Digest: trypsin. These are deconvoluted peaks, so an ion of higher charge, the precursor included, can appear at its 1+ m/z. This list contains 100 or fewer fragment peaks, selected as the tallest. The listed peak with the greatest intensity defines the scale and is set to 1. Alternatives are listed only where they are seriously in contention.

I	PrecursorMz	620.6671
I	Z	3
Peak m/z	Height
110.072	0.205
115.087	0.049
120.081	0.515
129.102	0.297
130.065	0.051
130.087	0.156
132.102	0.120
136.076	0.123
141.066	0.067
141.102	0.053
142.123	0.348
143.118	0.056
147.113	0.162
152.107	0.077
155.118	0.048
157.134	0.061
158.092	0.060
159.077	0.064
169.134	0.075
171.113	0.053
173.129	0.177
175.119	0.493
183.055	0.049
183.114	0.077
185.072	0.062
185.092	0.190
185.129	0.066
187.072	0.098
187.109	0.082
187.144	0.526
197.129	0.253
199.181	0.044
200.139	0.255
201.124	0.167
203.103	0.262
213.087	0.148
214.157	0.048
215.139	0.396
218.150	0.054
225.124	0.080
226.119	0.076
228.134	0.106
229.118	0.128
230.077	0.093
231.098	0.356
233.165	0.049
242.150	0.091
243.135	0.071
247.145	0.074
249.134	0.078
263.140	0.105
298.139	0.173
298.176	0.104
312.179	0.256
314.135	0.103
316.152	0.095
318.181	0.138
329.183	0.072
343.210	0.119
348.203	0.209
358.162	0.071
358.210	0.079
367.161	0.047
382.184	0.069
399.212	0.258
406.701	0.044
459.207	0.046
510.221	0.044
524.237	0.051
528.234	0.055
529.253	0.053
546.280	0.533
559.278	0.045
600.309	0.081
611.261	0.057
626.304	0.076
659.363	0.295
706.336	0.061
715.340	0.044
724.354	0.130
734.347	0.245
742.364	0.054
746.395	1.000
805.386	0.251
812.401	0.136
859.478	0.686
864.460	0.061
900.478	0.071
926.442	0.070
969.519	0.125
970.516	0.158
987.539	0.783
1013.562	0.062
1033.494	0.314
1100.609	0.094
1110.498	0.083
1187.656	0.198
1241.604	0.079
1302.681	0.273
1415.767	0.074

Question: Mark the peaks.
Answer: y1 +R = 175.119; y2 +H = 312.179; y3 +S = 399.212; y4 +F = 546.280; y5 +I = 659.363; y6 +S = 746.395; y7 +L = 859.478; y8 +Q = 987.539; y10 +SI = 1187.656; y11 +D = 1302.681; y12 +L = 1415.767; b2 +IT = 215.139; y1-NH3 = 158.092; y3-NH3 = 382.184; y4-NH3 = 529.253; y8-H2O = 969.519; y8-NH3 = 970.516; b2-H2O = 197.129; b3-H2O = 298.176; b7-H2O = 742.364; a2 = 187.144; internal SI-CO = 173.129; internal SI-H2O = 183.114; internal TT-H2O = 185.092; internal SI = 201.124; internal TT = 203.103; internal TE-H2O = 213.087; internal IQ-CO = 214.157; internal EL-H2O = 225.124; internal LD = 229.118; internal TE = 231.098; internal IQ = 242.150; internal EL = 243.135; internal LDS-H2O = 298.139; internal LDS = 316.152; internal SIQ = 329.183; internal ELD = 358.162; internal TELD = 459.207; imm H = 110.072; imm F = 120.081

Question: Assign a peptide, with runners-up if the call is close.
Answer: ITTELDSIQLSIFSHR (prob. 99%)

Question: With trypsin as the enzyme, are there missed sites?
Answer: There are none.

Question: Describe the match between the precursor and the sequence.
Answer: The theoretical value, m/z 620.6669, yields a relative error of +0.3 ppm.